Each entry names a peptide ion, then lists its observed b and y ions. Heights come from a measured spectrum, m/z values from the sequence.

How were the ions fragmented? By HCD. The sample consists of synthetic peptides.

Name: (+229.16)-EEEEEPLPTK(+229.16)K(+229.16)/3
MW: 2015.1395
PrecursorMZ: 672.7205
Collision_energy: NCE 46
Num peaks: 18
359.213 48 b1
367.270 3 y2 2+
376.276 44 y1
417.794 2 y3 2+
466.321 32 y4 2+
488.255 53 b2
522.863 3 y5 2+
571.389 6 y6 2+
617.298 79 b3
733.534 10 y2
746.341 100 b4
834.581 9 y3
875.383 79 b5
931.634 37 y4
972.436 23 b6
1044.718 3 y5
1085.520 9 b7
1141.771 4 y6

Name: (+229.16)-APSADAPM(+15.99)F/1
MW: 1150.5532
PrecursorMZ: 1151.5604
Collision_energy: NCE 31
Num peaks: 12
301.207 29 b1
313.122 2 y2
398.260 2 b2
410.174 20 y3
481.212 2 y4
485.292 7 b3
556.329 9 b4
671.356 100 b5
742.393 44 b6
839.446 4 b7
851.360 5 y8
986.481 1 b8

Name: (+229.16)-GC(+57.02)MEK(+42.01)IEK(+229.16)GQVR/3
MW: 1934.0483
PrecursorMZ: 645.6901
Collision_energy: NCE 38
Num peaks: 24
175.119 100 y1
274.187 8 y2
287.192 23 b1
408.766 46 y5 2+
439.209 10 b5 2+
447.222 26 b2
459.267 18 y4
473.288 5 y6 2+
529.830 7 y7 2+
578.263 18 b3
614.882 34 y8 2+
707.305 38 b4
738.901 16 b8 2+
744.924 11 y10 2+
767.412 16 b9 2+
816.525 8 y5
824.939 14 y11 2+
831.441 28 b10 2+
877.411 35 b5
880.976 29 b11 2+
945.568 15 y6
990.495 15 b6
1058.652 9 y7
1119.538 16 b7

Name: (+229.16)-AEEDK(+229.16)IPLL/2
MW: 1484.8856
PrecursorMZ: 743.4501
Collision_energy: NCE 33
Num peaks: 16
245.186 2 y2
301.207 7 b1
342.239 16 y3
430.250 7 b2
455.323 1 y4
516.292 25 b5 2+
572.834 100 b6 2+
621.361 12 b7 2+
674.319 20 b4
677.903 44 b8 2+
812.581 9 y5
927.608 2 y6
1031.577 3 b5
1056.650 2 y7
1144.661 7 b6
1185.693 2 y8

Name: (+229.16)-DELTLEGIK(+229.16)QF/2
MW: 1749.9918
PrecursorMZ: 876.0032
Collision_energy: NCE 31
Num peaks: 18
345.197 41 b1
474.240 49 b2
587.324 48 b3
651.403 46 y3
688.371 45 b4
729.434 78 b9 2+
764.487 10 y4
793.464 100 b10 2+
801.456 39 b5
821.508 69 y5
930.498 64 b6
950.551 47 y6
987.520 38 b7
1063.635 36 y7
1100.604 37 b8
1164.683 48 y8
1277.767 32 y9
1406.809 33 y10

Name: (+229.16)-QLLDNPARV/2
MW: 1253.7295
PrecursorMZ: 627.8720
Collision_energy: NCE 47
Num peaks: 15
118.086 1 y1
274.187 9 y2
345.224 3 y3
358.229 100 b1
442.277 24 y4
471.313 64 b2
556.320 67 y5
569.333 1 b8 2+
584.397 23 b3
671.347 4 y6
699.424 70 b4
784.431 3 y7
813.467 38 b5
897.515 5 y8
910.520 2 b6

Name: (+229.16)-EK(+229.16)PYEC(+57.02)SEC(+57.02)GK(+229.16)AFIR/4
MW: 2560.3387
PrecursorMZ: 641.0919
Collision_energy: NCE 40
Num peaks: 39
175.119 100 y1
288.203 7 y2
358.739 43 b2 2+
359.213 33 b1
407.265 7 b3 2+
432.287 2 y5 2+
435.271 9 y3
460.798 7 y6 2+
488.797 24 b4 2+
506.309 12 y4
540.813 23 y7 2+
553.318 45 b5 2+
605.334 6 y8 2+
633.334 22 b6 2+
648.850 9 y9 2+
676.850 18 b7 2+
686.020 24 b11 3+
709.699 23 b12 3+
728.866 21 y10 2+
735.052 15 y14 3+
741.371 22 b8 2+
758.722 13 b13 3+
793.387 17 y11 2+
796.416 21 b14 3+
821.386 6 b9 2+
849.897 5 b10 2+
874.919 11 y12 2+
920.588 5 y6
923.445 49 y13 2+
1028.526 2 b11 2+
1080.619 8 y7
1102.074 3 y14 2+
1105.629 4 b5
1209.661 3 y8
1296.693 5 y9
1456.724 6 y10
1481.735 2 b8
1585.766 4 y11
1845.882 4 y13

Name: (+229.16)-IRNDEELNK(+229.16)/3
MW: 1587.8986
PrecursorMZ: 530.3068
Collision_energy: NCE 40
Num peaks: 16
250.181 17 b2 2+
307.203 11 b3 2+
343.254 13 b1
364.716 100 b4 2+
376.276 18 y1
429.238 11 b5 2+
493.759 14 b6 2+
499.355 5 b2
603.403 33 y3
613.398 4 b3
623.833 4 y8 2+
728.425 9 b4
732.445 17 y4
857.468 4 b5
861.488 19 y5
986.510 8 b6

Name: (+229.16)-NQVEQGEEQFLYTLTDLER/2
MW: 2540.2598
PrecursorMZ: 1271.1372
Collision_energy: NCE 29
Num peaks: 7
175.119 50 y1
417.246 100 y3
472.272 100 b2
571.340 100 b3
700.383 100 b4
828.441 50 b5
1010.515 50 y8

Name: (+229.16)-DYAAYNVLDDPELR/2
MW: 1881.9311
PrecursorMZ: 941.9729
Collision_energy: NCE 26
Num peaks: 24
175.119 7 y1
288.203 10 y2
345.197 9 b1
508.260 5 b2
514.298 100 y4
579.298 7 b3
629.325 21 y5
650.335 8 b4
744.352 2 y6
813.398 7 b5
857.436 4 y7
927.441 6 b6
956.505 1 y8
1026.509 8 b7
1070.548 3 y9
1139.593 4 b8
1233.611 4 y10
1254.620 20 b9
1304.648 4 y11
1369.647 54 b10
1375.685 4 y12
1538.749 3 y13
1595.743 2 b12
1708.827 2 b13

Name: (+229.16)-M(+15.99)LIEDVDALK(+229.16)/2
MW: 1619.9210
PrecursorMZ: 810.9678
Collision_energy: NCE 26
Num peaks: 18
376.276 49 y1
377.206 23 b1
489.360 11 y2
490.290 18 b2
560.397 100 y3
603.374 24 b3
675.424 17 y4
732.416 19 b4
774.492 56 y5
847.443 43 b5
889.519 26 y6
946.512 11 b6
1018.562 40 y7
1061.539 54 b7
1131.646 22 y8
1132.576 11 b8
1244.730 28 y9
1245.660 22 b9